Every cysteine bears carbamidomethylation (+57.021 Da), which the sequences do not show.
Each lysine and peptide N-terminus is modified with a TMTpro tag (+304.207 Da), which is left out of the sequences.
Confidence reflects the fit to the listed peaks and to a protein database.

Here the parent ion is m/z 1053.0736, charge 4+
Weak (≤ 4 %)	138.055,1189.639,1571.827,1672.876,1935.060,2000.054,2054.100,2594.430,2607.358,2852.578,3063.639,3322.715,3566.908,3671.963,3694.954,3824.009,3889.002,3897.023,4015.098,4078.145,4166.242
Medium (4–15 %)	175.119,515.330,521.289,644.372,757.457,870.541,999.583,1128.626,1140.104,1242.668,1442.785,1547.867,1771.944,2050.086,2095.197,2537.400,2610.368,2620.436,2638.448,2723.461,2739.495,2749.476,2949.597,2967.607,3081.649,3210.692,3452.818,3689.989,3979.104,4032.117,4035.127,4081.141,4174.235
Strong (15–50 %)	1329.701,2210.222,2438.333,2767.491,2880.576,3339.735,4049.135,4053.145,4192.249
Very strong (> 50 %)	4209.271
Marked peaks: y1+ (175.12), y4+ (515.33), y5+ (644.37), y6+ (757.46), y7+ (870.54), y8+ (999.58), y9+ (1128.63), y10+ (1242.67), y11+ (1329.70), y12+ (1442.79), y13+ (1571.83), y14+ (1672.88), y15+ (1771.94), y17+ (2000.05), b2+ (521.29), b8+ (1547.87), b10+ (2095.20), b11+ (2210.22), b13+ (2438.33), b14+ (2537.40), b15+ (2638.45), b16+ (2767.49), b17+ (2880.58), b18+ (2967.61), b19+ (3081.65), b20+ (3210.69), b21+ (3339.74), b22+ (3452.82), b24+ (3694.95), b27+ (4035.13), y26-NH3+ (3671.96), b15-H2O+ (2620.44), b16-H2O+ (2749.48), b18-H2O+ (2949.60), b19-H2O+ (3063.64), b21-NH3+ (3322.72), a16+ (2739.50), a17+ (2852.58), prec+ (4209.27)
Call: TDKPRPEDKDDLDVTELSNEELLEQLVR
ID confidence: 0.99
Calculated monoisotopic mass: 4208.2634 Da; Precursor mass error: +0.5 ppm; Share of listed intensity explained: 69%; Cleavages seen: 17 of 27; Order not fixed by the main ion series: T1-D2, K3-D8, K9-D10, L12-D13, Q25-V27

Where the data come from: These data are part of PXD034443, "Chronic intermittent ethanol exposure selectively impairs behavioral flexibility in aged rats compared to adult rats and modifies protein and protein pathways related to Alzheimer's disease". The sample analysed here came from Rattus norvegicus. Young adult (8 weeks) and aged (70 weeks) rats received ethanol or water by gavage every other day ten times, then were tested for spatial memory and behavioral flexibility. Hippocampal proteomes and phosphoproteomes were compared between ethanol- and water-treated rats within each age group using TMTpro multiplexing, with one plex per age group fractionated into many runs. Recorded for this sample: material: hippocampus; time: aged (70 weeks old at start); tmt mix: ethanol gavage and water gavage rats; fraction: 19. The digestion used trypsin. MS instrument: Q Exactive HF.